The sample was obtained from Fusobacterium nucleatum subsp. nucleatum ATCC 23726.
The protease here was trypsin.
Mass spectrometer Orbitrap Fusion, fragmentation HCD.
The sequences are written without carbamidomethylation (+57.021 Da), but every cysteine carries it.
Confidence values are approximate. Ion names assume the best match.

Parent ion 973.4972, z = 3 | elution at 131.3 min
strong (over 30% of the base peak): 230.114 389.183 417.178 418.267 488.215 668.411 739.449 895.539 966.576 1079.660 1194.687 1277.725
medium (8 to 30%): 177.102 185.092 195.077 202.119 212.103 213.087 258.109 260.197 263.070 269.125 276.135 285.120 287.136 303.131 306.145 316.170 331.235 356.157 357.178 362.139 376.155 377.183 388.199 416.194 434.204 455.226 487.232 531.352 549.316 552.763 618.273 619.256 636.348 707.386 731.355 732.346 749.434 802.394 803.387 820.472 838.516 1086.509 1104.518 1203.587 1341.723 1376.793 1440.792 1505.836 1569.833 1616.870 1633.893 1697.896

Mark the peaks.
260.197 [y2], 331.235 [y3], 418.267 [y4], 531.352 [y5], 668.411 [y6], 739.449 [y7], 838.516 [y8], 895.539 [y9], 966.576 [y10], 1079.660 [y11], 1194.687 [y12], 1341.723 [y13], 1440.792 [y14], 1569.833 [y15], 1697.896 [y16], 230.114 [b2], 287.136 [b3], 434.204 [b4], 1277.725 [y13-CH4SO], 1376.793 [y14-CH4SO], 1505.836 [y15-CH4SO], 1633.893 [y16-CH4SO], 212.103 [b2-H2O], 213.087 [b2-NH3], 269.125 [b3-H2O], 416.194 [b4-H2O], 417.178 [b4-NH3], 487.232 [b5-H2O], 488.215 [b5-NH3], 618.273 [b6-H2O], 619.256 [b6-NH3], 731.355 [b7-H2O], 732.346 [b7-NH3], 802.394 [b8-H2O], 1104.518 [b11-H2O], 1203.587 [b12-H2O], 202.119 [a2], 258.109 [internal-QE], 263.070 [internal-M[Oxidation]D], 276.135 [internal-GFA], 285.120 [internal-TNS-H2O], 303.131 [internal-TNS], 306.145 [internal-TGF], 316.170 [internal-AML], 357.178 [internal-VQE], 362.139 [internal-VM[Oxidation]D], 376.155 [internal-EVM[Oxidation]], 377.183 [internal-TGFA]

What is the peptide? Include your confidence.
1. QTGFAMLATNSVQEVM[Oxidation]DLAGVAHLSALK (confidence 99%)

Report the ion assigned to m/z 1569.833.
The identity of the m/z 1569.833 peak is y15: the last 15 residues (EVMDLAGVAHLSALK), charge 1+.

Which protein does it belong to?
Pyruvate synthase (nifJ, D5RD18), residues 135 to 162.